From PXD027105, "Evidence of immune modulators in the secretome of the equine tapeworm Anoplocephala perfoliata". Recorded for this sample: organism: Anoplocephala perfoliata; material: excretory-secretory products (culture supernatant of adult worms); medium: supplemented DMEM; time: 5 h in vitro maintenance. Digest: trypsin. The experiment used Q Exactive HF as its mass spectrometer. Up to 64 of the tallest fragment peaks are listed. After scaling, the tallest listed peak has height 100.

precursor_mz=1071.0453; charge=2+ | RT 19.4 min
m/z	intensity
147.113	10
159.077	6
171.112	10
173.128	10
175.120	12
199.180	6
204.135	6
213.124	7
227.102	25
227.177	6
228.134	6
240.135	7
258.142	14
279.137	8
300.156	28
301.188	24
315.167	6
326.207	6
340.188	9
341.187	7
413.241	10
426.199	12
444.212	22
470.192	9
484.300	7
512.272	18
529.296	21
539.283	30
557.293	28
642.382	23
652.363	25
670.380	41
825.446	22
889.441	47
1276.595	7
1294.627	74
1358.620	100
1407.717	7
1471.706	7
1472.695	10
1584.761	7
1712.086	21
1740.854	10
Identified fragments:
m/z 1358.620: y13
m/z 1294.627: y13-CH4SO
m/z 889.441: y9
m/z 670.380: b7
m/z 539.283: b6-H2O
m/z 557.293: b6
m/z 300.156: internal IGE
m/z 227.102: internal PE
m/z 652.363: b7-H2O
m/z 301.188: y3
m/z 642.382: a7
m/z 444.212: b5
m/z 825.446: y9-CH4SO
m/z 529.296: a6
m/z 258.142: b3
m/z 426.199: b5-H2O
m/z 171.112: internal GI
m/z 413.241: internal IGEI
m/z 147.113: y1
m/z 470.192: internal PENE
m/z 340.188: internal IPE
m/z 1407.717: y14-CH4SO
m/z 1471.706: y14
m/z 240.135: b3-H2O
m/z 227.177: internal IL
m/z 228.134: internal GIG
m/z 199.180: internal IL-CO
m/z 204.135: y2
m/z 315.167: b4
Best hit: SGIGEILIPENEPGSSIM(+15.99)PGK (high)
Modified residues: oxidation on M18
Chemical formula: C92H153N23O33S
Mass error: +1.8 ppm
Share of listed intensity explained: 82%
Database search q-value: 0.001
Measured neutral mass: 2140.076 Da
Order not fixed by the main ion series: S1-I3, P9-E12, P13-M18